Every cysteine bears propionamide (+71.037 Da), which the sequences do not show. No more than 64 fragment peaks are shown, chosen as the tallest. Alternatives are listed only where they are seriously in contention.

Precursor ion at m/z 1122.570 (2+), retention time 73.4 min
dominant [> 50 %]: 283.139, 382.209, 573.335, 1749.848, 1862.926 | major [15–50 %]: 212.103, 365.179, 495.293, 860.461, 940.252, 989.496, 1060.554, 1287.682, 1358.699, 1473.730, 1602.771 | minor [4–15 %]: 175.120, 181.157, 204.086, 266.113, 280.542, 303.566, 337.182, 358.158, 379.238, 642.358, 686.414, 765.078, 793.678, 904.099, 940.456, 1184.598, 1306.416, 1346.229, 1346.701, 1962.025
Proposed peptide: NPAVIFEDANLAECIPTTVR
Certainty: 99%
Molecular formula: C98H158N26O32S
Calculated mass: 2243.1256 Da
Share of listed intensity explained: 83%
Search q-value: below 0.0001
Source protein: 2-aminomuconic semialdehyde dehydrogenase (ALDH8A1, Q0P5F9)
Residues: 258-277
Neutral mass: 2243.125 Da
Fragment annotation: 175.120: y1; 212.103: b2; 266.113: b3-NH3; 283.139: b3; 365.179: b4-NH3; 382.209: b4; 495.293: b5; 573.335: y5; 642.358: b6; 686.414: y6; 860.461: y7; 940.456: b9-NH3; 989.496: y8; 1060.554: y9; 1184.598: b11; 1287.682: y11; 1358.699: y12; 1473.730: y13; 1602.771: y14; 1749.848: y15; 1862.926: y16; 1962.025: y17

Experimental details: The sample was sourced from Bos taurus. Sample conditions: strain: German Holstein; material: kidney cortex and medulla; medium: total mixed ration, 15% crude protein. The enzyme used for digestion was trypsin. Note that the instrument was Q Exactive HF.